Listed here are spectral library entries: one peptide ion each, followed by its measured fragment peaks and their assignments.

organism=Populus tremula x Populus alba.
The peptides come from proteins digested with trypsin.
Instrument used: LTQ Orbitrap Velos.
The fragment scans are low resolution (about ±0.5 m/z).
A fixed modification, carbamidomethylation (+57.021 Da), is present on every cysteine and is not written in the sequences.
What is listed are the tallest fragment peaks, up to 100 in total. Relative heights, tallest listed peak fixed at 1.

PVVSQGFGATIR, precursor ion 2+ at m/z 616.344
    [175.1, 0.032] (y1)
    [187.1, 0.028]
    [195.1, 0.030]
    [197.1, 0.217] (b2)
    [198.1, 0.014]
    [199.2, 0.033]
    [200.0, 0.017]
    [201.4, 0.020]
    [207.0, 0.015]
    [213.2, 0.028]
    [214.0, 0.029]
    [215.1, 0.049]
    [216.1, 0.022]
    [217.2, 0.014]
    [221.2, 0.020]
    [224.2, 0.012]
    [226.1, 0.012]
    [227.2, 0.033]
    [228.1, 0.012]
    [234.2, 0.017]
    [237.9, 0.050]
    [241.3, 0.012]
    [242.3, 0.018]
    [244.1, 0.027]
    [245.8, 0.026]
    [270.1, 0.054]
    [272.2, 0.042]
    [288.4, 0.090] (y2)
    [296.2, 0.177] (b3)
    [298.1, 0.093]
    [306.3, 0.045]
    [322.2, 0.099]
    [357.1, 0.091]
    [365.2, 0.075] (b4-H2O)
    [377.1, 0.063]
    [383.3, 0.106] (b4)
    [385.2, 0.073]
    [389.4, 0.128] (y3)
    [398.3, 0.074]
    [416.3, 0.091]
    [468.4, 0.141]
    [469.2, 0.283] (y9^2+)
    [470.2, 0.137]
    [494.1, 0.172]
    [500.6, 0.178]
    [517.7, 1.000]
    [530.9, 0.345]
    [531.9, 0.271]
    [540.4, 0.189] (a6)
    [544.8, 0.207]
    [563.6, 0.664]
    [581.1, 0.213]
    [597.6, 0.958]
    [598.6, 0.871]
    [599.4, 0.304]
    [606.9, 0.749] (precursor-H2O^2+)
    [608.0, 0.308]
    [641.3, 0.343]
    [659.8, 0.082]
    [664.4, 0.181] (y6)
    [665.9, 0.094]
    [692.4, 0.126]
    [715.7, 0.079]
    [721.5, 0.450] (y7)
    [722.4, 0.390]
    [731.5, 0.095]
    [745.4, 0.093]
    [766.8, 0.072]
    [788.5, 0.300]
    [789.5, 0.134]
    [829.6, 0.071]
    [844.6, 0.053]
    [845.7, 0.065]
    [849.5, 0.316] (y8)
    [850.5, 0.125] (y8 isotope)
    [866.5, 0.062]
    [899.5, 0.124]
    [916.6, 0.179] (a10)
    [917.7, 0.077]
    [919.6, 0.057] (y9-NH3)
    [926.6, 0.062] (b10-H2O)
    [936.6, 0.812] (y9)
    [937.6, 0.437] (y9 isotope)
    [985.8, 0.068]
    [988.7, 0.073]
    [1003.6, 0.088]
    [1005.8, 0.051]
    [1018.6, 0.107] (y10-NH3)
    [1035.7, 0.620] (y10)
    [1036.7, 0.311] (y10 isotope)
    [1045.6, 0.109]
    [1055.7, 0.051]
    [1057.7, 0.092] (b11)
    [1102.6, 0.087]
    [1103.6, 0.051]
    [1154.8, 0.020]
    [1169.3, 0.015]
    [1175.5, 0.013]
    [1190.6, 0.033]
    [1209.7, 0.029]
Certainty: confident